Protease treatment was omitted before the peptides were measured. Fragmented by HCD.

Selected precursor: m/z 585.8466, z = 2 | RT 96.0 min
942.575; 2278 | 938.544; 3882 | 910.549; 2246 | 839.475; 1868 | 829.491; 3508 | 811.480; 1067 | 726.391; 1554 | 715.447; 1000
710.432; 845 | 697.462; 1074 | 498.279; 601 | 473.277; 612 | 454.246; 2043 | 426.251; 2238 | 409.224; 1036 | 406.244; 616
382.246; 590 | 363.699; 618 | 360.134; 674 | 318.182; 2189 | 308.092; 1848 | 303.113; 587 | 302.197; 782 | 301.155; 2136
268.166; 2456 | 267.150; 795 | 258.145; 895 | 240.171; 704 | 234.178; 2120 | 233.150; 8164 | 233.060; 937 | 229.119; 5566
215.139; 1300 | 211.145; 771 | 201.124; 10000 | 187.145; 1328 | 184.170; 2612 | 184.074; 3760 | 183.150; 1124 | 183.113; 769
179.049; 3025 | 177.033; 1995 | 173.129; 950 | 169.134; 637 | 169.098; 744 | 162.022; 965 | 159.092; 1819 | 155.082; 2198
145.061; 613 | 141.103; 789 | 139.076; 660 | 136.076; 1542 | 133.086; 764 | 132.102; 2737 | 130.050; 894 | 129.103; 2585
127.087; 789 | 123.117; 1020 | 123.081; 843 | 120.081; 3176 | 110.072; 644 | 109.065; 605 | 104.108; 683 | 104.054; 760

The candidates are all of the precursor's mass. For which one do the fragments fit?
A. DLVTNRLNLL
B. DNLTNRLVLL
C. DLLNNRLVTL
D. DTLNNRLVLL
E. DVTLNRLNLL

Answer: C (DLLNNRLVTL).

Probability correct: 0.99
Peaks accounted for:
132.102	y(1)
201.124	a(2)
215.139	y(2)-H2O
229.119	b(2)
233.150	y(2)
363.699	b(6) 2+
406.244	y(7)-H2O 2+
498.279	internal LNNR
715.447	y(6)
726.391	b(6)
811.480	y(7)-H2O
829.491	y(7)
839.475	b(7)
910.549	a(8)
938.544	b(8)
942.575	y(8)